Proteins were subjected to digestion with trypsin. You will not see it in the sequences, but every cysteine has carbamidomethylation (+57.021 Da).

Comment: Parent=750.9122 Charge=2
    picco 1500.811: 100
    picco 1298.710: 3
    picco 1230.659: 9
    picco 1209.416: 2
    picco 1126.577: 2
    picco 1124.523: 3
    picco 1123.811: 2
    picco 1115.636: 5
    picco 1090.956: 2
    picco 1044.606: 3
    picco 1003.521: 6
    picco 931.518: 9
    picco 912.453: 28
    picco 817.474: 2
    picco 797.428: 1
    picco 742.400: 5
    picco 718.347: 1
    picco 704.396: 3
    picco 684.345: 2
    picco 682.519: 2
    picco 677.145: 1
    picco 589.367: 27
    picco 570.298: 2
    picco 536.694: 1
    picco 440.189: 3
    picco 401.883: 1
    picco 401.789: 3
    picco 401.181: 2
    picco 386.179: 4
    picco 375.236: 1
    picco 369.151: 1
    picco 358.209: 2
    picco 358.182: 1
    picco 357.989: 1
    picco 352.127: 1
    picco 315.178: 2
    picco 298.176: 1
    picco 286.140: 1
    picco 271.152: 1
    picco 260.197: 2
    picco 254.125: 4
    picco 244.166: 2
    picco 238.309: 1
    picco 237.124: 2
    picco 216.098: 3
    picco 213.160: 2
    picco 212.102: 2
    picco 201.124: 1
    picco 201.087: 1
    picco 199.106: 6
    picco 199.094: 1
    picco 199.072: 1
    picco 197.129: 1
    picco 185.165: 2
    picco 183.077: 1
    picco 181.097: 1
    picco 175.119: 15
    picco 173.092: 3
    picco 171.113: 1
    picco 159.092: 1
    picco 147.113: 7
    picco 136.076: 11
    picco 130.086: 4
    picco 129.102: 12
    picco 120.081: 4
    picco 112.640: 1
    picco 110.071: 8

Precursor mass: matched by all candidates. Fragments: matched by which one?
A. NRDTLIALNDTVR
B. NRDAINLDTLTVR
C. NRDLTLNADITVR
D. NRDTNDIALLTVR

Choice B, NRDAINLDTLTVR.

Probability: 99%
Assignments:
y1	175.119
y3	375.236
y5	589.367
y6	704.396
y7	817.474
y8	931.518
y9	1044.606
y10	1115.636
y11	1230.659
b2	271.152
b3	386.179
b5	570.298
b6	684.345
b7	797.428
b8	912.453
b10	1126.577
y3-17	358.209
b2-17	254.125
b3-17	369.151
b4-17	440.189
a3	358.182
prec-17(2+)	742.400
prec	1500.811